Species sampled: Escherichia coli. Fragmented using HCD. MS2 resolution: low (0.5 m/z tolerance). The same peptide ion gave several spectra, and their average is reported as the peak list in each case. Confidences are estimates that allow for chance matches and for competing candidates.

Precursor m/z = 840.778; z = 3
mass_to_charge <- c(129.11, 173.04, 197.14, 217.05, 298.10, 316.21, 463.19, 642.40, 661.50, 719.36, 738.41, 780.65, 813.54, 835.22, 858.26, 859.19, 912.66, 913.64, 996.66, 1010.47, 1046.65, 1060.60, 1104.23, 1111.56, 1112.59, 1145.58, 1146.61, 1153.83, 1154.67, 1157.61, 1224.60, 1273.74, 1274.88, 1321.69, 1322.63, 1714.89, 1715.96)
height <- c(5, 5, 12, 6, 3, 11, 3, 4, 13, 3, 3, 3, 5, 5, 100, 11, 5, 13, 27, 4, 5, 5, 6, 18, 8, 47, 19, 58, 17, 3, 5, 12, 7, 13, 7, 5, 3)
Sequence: TITDVFEPGSTVKPMVVMTALQR [0.90]
Modified residues: none; Molecular formula: C111H186N28O34S2; Explained intensity: 61%; Bond coverage: 6 of 22; Source protein: Peptidoglycan D,D-transpeptidase FtsI (ftsI, P0AD68); Order not fixed by the main ion series: T1-I2, D4-E7, P8-V12, P14-V17, M18-R23
Ions assigned:
y6 719.36
y10 1145.58
y11 1273.74
y16 1714.89
y16(2+) 858.26
y21(2+) 1153.83
b3 316.21
y17-H2O(2+) 913.64
b2-H2O 197.14
b3-H2O 298.10
y10 isotope 1146.61
y11 isotope 1274.88
y16 isotope 1715.96